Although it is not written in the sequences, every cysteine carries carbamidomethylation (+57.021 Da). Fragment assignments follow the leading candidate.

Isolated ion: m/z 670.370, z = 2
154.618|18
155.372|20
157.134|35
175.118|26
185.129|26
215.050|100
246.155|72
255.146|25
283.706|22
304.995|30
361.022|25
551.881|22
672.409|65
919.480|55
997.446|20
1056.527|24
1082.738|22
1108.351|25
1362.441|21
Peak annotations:
157.134	a(2)
175.118	y(1)
185.129	b(2)
246.155	y(2)
919.480	y(9)
1056.527	y(10)
Plausible peptides:
1. AIVHSATSLVDAR (probable)
Modified residues: none
Theoretical neutral mass: 1338.7256 Da
Share of listed intensity explained: 36%
Backbone bonds with an ion: 5 of 12
Neutral mass: 1338.725 Da
Order not shown by the fragments: A1-I2, S5-D11

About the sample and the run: Material from Mycobacterium tuberculosis was analysed. Proteogenomic and multi-omics characterisation of Mycobacterium tuberculosis strain RUS_B0, a representative of the Beijing B0/W148 cluster, compared with reference strain H37Rv. Label-free proteomics of cultured cells was combined with genome and RNA-seq data to find expression differences, correct gene start sites and identify new genes; the H37Rv proteome came from a separate dataset. Sample details: material: cells; medium: Middlebrook 7H9 with OADC; extract: whole-cell lysate, in-gel trypsin digest. Digest: trypsin. Measured on Q Exactive.